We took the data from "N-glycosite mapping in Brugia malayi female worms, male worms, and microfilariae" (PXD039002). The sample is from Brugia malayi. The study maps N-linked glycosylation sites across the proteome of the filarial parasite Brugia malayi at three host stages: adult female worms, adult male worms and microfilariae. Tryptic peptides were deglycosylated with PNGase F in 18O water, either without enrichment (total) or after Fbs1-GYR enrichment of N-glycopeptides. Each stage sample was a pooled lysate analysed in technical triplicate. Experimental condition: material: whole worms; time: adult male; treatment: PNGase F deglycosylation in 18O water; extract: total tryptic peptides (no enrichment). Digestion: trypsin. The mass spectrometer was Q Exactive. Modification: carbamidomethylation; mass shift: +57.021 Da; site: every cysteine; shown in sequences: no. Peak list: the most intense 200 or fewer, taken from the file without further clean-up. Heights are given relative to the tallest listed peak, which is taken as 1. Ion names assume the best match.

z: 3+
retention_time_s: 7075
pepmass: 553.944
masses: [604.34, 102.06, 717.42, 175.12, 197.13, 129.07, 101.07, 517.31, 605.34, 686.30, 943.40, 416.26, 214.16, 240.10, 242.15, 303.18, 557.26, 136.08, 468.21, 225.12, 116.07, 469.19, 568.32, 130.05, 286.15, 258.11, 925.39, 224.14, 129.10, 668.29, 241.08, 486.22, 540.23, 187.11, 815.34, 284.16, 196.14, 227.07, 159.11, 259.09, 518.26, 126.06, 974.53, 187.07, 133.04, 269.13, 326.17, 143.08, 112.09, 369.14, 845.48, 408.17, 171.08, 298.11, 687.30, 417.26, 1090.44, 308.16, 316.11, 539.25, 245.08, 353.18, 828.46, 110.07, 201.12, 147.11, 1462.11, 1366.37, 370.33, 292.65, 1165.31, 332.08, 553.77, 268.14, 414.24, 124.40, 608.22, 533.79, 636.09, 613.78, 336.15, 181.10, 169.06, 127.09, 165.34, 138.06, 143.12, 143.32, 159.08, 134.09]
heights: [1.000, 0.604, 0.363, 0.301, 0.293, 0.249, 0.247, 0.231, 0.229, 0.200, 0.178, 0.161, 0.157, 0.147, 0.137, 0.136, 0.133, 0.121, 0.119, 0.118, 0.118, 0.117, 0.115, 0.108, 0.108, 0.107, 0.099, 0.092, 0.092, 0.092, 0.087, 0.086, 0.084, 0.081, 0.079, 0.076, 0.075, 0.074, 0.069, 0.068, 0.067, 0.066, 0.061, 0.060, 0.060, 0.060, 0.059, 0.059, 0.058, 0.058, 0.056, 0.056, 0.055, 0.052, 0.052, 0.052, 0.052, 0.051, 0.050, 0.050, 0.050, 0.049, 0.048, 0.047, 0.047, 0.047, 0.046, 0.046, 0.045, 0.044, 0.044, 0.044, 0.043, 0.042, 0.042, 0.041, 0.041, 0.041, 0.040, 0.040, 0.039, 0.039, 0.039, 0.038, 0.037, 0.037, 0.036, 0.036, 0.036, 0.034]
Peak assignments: 101.07 is a1, 102.06 is imm E, 112.09 is imm R-NH3, 159.08 is DA-CO internal, 175.12 is y1, 187.07 is DA internal, 201.12 is IS internal, 214.16 is a2, 224.14 is b2-H2O, 225.12 is b2-NH3, 227.07 is ED-H2O internal, 240.10 is EQ-H2O internal, 241.08 is EE-H2O internal, 242.15 is b2, 245.08 is ED internal, 258.11 is EQ internal, 259.09 is EE internal, 286.15 is y2-NH3, 298.11 is EDA-H2O internal, 303.18 is y2, 316.11 is EDA internal, 353.18 is b3-H2O, 414.24 is y7-H2O²⁺, 416.26 is y3, 417.26 is y3 iso1, 468.21 is b4-H2O, 469.19 is b4-NH3, 486.22 is b4, 517.31 is y4, 539.25 is b5-H2O, 540.23 is b5-NH3, 557.26 is b5, 604.34 is y5, 605.34 is y5 iso1, 668.29 is b6-H2O, 686.30 is b6, 687.30 is b6 iso1, 717.42 is y6, 815.34 is b7, 828.46 is y7-NH3, 845.48 is y7, 925.39 is b8-H2O, 943.40 is b8, 974.53 is y8
Potential peptides: {"QLEDAEEQISTLQR": "99%"}
Modifications: none
Molecular formula: C68H114N20O28
Theoretical neutral mass: 1658.8111 Da
Share of listed intensity explained: 68%
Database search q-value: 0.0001
Order taken from the database: Q1-L2, E3-D4